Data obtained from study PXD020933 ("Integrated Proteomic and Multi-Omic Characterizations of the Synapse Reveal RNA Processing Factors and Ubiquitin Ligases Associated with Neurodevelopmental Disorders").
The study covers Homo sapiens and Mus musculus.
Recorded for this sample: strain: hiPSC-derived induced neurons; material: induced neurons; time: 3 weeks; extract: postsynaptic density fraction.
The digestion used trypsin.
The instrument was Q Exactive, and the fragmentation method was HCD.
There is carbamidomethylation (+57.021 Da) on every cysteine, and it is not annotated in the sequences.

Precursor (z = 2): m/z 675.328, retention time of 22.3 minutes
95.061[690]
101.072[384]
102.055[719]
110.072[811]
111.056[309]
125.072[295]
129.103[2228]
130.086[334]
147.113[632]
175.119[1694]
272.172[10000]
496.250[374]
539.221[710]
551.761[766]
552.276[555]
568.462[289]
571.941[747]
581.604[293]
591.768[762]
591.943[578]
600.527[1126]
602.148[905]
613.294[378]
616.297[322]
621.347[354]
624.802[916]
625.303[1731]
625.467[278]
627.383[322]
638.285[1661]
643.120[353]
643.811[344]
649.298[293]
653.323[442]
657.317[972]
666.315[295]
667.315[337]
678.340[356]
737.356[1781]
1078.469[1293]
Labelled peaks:
| m/z | ion |
|---|---|
| 175.119 | y_1 +R |
| 272.172 | y_2 +P |
| 613.294 | y_5 +PED |
| 539.221 | b_5 |
| 638.285 | b_6 +V |
| 737.356 | b_7 +V |
| 1078.469 | b_10 +PED |
| 666.315 | precursor-18(2+) |
| 102.055 | immonium E |
| 110.072 | immonium H |
Candidate sequences:
1. NAESHVVPEDPR 0.90
PTMs: none
Formula: C56H88N18O21
Calculated mass: 1348.6371 Da
Intensity explained: 51%
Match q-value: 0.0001
Protein: Kinase D-interacting substrate of 220 kDa (KIDINS220, Q9ULH0)
Residues: 1278-1289